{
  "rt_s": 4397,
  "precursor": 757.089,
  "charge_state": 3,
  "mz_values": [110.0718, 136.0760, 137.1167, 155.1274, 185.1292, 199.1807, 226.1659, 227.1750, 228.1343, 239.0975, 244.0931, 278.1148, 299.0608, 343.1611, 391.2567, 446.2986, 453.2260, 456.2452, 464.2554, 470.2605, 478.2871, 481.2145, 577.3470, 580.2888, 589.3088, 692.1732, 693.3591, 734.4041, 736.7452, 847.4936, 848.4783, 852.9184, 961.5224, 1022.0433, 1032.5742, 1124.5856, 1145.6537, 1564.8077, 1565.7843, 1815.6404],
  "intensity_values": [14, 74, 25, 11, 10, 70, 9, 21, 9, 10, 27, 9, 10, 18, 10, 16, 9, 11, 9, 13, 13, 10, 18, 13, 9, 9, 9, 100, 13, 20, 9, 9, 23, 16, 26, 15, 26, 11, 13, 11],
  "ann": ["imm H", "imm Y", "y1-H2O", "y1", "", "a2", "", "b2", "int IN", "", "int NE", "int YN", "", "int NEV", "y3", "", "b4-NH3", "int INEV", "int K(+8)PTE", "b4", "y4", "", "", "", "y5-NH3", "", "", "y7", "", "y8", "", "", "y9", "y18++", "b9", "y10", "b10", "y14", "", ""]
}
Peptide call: IINEVK(+8)PTEIYNLGAQSHVK(+8) (prob. 99%)
Mods: a heavy SILAC label on K6 and a heavy SILAC label on K20
Molecular formula: C89[13C]12H165N23[15N]4O31
Monoisotopic mass: 2268.2449 Da
Explained intensity: 78%
Protein: GDP-mannose 4,6 dehydratase (GMDS, O60547)
Residues: 96-115
Organism: Homo sapiens
Neutral mass: 2268.245 Da

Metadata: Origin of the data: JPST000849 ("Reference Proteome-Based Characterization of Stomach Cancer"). Organism: Homo sapiens. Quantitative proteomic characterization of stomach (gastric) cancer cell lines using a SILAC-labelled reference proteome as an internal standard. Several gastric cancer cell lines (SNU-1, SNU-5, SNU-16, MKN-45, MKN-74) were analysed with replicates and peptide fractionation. Sample details: strain: SNU-1; material: cells; health: stomach cancer; fraction: fraction 7. Peptides were produced with trypsin as the protease. The peptide ions were fragmented by HCD; the mass spectrometer was Q Exactive.